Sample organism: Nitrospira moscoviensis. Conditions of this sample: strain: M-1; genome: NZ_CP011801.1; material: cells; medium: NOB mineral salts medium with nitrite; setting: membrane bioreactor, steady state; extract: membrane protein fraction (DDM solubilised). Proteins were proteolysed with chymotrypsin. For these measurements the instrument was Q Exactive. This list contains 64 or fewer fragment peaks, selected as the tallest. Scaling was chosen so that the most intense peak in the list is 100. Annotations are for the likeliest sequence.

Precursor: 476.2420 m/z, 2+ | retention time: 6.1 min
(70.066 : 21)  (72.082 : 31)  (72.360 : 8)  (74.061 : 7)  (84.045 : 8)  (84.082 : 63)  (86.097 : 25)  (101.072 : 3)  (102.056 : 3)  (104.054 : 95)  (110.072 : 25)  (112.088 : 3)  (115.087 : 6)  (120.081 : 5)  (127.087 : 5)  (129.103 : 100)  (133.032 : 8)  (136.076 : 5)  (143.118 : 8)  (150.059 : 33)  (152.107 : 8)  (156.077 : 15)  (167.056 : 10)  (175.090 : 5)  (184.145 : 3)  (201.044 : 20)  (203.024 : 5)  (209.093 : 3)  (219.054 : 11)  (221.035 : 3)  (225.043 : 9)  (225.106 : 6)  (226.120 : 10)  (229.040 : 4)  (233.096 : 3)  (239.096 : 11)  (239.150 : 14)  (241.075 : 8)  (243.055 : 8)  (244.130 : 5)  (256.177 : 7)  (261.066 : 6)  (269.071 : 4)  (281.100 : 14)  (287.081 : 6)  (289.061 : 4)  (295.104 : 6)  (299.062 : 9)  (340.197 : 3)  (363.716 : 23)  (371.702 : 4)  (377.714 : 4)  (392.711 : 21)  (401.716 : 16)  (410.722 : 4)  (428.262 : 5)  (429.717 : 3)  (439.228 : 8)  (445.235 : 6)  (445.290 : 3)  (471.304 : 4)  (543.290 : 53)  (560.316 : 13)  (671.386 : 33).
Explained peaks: 150.06 [y1] | 281.10 [y2] | 256.18 [b2] | 428.26 [b4] | 543.29 [b5] | 671.39 [b6] | 401.72 [b7++] | 239.15 [b2-NH3] | 340.20 [b3-NH3] | 392.71 [b7-H2O++] | 72.08 [Imm-V] | 74.06 [Imm-T] | 84.08 [Imm-K-NH3] | 104.05 [Imm-M] | 112.09 [Imm-R-NH3]
Plausible peptides: {"VRTADKMM": "99%"}
PTMs: none
Molecular formula: C38H70N12O12S2
Mass error: +1.8 ppm
Backbone bonds with an ion: 5 of 7
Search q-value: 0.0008
Neutral mass: 950.469 Da
Cleavage: one end was not made by the enzyme
Order taken from the database: V1-R2, T3-A4